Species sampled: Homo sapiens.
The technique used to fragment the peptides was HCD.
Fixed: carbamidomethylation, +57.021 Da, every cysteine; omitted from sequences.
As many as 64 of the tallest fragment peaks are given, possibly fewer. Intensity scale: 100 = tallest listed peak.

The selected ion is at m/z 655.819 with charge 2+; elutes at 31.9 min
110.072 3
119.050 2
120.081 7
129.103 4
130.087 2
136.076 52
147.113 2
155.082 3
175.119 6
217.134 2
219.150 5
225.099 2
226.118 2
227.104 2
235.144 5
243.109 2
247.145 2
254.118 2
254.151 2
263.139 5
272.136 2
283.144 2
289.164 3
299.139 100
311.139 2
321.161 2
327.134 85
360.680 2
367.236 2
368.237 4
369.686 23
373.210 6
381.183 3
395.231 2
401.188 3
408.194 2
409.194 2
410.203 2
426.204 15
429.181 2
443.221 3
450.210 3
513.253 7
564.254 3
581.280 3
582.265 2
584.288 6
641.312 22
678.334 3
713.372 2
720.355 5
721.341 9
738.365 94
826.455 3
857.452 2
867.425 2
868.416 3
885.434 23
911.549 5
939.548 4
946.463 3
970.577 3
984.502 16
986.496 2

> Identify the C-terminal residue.
R, that is, arginine.

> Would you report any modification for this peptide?
No.

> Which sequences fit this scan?
  YYVFPGASHNR (confidence 99%)

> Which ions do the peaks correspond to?
110.072: immonium H, 120.081: immonium F, 136.076: immonium Y, 155.082: int(PG), 175.119: y1, 219.150: int(VF-CO), 225.099: int(SH), 226.118: int(PGA), 235.144: int(YV-CO), 247.145: int(VF), 263.139: int(YV), 272.136: y2-NH3, 289.164: y2, 299.139: a2, 321.161: y6²⁺, 327.134: b2, 360.680: y7-H2O²⁺, 369.686: y7²⁺, 408.194: b3-H2O, 409.194: y3-NH3, 426.204: b3, 443.221: y8²⁺, 450.210: int(PGASH), 513.253: y4, 564.254: int(PGASHN), 584.288: y5, 641.312: y6, 720.355: y7-H2O, 721.341: y7-NH3, 738.365: y7, 867.425: y8-H2O, 868.416: y8-NH3, 885.434: y8, 984.502: y9

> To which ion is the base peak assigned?
You are looking at a2 at m/z 299.139, which corresponds to the first 2 residues (YY), charge 1+, minus CO.

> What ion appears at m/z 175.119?
It is y1 at m/z 175.119: the last residue (R), charge 1+.